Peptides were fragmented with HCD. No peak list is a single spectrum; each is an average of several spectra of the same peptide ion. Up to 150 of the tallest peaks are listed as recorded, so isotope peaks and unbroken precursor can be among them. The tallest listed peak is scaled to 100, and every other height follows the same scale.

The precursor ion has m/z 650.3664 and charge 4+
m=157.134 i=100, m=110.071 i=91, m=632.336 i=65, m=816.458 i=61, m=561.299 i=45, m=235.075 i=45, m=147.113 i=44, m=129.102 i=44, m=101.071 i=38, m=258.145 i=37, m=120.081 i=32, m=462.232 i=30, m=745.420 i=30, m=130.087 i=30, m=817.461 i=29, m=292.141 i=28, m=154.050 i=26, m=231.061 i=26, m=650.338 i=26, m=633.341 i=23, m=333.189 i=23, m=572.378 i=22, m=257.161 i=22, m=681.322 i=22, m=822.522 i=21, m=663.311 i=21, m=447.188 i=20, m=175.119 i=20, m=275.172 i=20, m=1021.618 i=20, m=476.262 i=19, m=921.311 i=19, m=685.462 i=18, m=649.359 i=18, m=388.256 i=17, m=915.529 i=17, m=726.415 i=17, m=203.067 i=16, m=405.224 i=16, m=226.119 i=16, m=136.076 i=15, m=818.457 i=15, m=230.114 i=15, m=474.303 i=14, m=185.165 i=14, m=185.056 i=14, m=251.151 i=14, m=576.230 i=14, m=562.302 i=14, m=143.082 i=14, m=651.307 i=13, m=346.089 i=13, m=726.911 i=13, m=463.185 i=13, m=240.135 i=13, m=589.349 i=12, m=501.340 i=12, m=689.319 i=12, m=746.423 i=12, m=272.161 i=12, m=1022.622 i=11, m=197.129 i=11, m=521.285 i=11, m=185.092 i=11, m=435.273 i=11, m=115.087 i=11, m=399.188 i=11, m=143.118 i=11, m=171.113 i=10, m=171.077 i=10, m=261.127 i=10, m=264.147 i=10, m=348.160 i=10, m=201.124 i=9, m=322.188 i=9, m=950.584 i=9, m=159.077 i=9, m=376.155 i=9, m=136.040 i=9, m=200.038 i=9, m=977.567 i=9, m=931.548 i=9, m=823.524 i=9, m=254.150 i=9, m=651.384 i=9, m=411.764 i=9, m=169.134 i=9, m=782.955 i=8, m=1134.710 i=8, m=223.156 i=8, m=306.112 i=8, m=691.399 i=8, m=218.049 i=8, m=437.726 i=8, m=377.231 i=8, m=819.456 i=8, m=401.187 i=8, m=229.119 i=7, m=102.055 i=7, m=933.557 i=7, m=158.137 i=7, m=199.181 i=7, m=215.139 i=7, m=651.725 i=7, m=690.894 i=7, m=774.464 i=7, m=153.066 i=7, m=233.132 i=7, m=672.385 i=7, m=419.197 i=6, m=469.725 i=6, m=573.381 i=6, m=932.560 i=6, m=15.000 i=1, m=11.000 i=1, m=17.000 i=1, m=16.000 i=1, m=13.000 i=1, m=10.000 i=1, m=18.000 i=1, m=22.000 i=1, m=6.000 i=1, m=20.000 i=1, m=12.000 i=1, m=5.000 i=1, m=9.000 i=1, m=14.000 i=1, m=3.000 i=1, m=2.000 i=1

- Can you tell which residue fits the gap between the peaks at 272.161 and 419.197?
  The peaks are 147.036 apart, matching methionine (M) with oxidation with residue mass 147.035.

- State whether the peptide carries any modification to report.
  Yes. On the peptide: oxidation on M4.

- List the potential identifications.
  LASM(ox)LDPGHLALTQIAQHLALLQK
Posterior probability: 99%

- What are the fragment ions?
  101.071 is imm. Q | 110.071 is imm. H | 129.102 is y1-H2O+ | 130.087 is y1-NH3+ | 147.113 is y1+ | 157.134 is a2+ | 158.137 is a2+ isotope | 254.150 is b3-H2O+ | 257.161 is y2-H2O+ | 258.145 is y2-NH3+ | 272.161 is b3+ | 275.172 is y2+ | 292.141 is int(PGH) | 306.112 is int(ASM(ox)) | 322.188 is int(HLA) | 348.160 is int(SM(ox)L) | 376.155 is int(M(ox)LD) | 388.256 is y3+ | 401.187 is b4-H2O+ | 405.224 is int(PGHL) | 411.764 is y7++ | 419.197 is b4+ | 435.273 is int(HLAL) | 463.185 is int(SM(ox)LD) | 469.725 is b9++ | 476.262 is int(PGHLA) | 501.340 is y4+ | 572.378 is y5+ | 573.381 is y5+ isotope | 589.349 is int(PGHLAL) | 685.462 is y6+ | 774.464 is y14++ | 822.522 is y7+ | 823.524 is y7+ isotope | 933.557 is y8-NH3+ | 950.584 is y8+ | 1021.618 is y9+ | 1022.622 is y9+ isotope | 1134.710 is y10+

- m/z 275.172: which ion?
  The peak at m/z 275.172 belongs to y2+, i.e. the last 2 residues (QK), charge 1+.

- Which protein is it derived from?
  Uncharacterized protein YjcZ (yjcZ, P39267), residues 77 to 100.

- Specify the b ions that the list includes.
  b3, b4 and b9.